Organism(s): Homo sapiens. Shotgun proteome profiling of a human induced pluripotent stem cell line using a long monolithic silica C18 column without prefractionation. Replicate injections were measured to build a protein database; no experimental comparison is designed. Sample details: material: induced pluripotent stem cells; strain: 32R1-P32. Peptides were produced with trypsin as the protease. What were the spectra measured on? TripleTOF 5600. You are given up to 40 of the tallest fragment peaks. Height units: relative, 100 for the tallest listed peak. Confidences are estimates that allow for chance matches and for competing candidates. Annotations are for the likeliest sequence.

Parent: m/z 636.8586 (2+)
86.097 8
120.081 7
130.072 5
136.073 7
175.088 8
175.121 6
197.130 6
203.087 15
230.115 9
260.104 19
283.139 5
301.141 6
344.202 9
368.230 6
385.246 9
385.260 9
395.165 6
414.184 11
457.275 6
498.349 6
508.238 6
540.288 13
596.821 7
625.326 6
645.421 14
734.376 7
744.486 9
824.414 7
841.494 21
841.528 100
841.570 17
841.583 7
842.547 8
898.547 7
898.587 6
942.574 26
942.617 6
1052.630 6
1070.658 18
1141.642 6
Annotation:
| m/z | ion |
|---|---|
| 175.12 | y1 +R |
| 385.26 | y3 +PL |
| 498.35 | y4 +I |
| 645.42 | y5 +F |
| 744.49 | y6 +V |
| 841.53 | y7 +P |
| 942.57 | y8 +T |
| 1070.66 | y10 +GA |
| 203.09 | b2 +MA |
| 260.10 | b3 +G |
| 368.23 | y3-NH3 |
| 1052.63 | y10-H2O |
| 414.18 | b5-H2O |
| 175.09 | a2 |
| 197.13 | PV internal |
| 230.12 | GAT internal |
| 344.20 | PVF internal |
| 86.10 | imm. L/I |
| 120.08 | imm. F |
Peptide: MAGATPVFIPLR [99%]
Formula: C59H97N15O14S
Monoisotopic mass: 1271.7060 Da
Error: -2.6 ppm
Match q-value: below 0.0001
Protein match: Kynurenine--oxoglutarate transaminase 3 (KYAT3, Q6YP21)
Location: 168-179
Taxon: Homo sapiens
Precursor neutral mass: 1271.703 Da
Order not shown by the fragments: M1-A2, P10-L11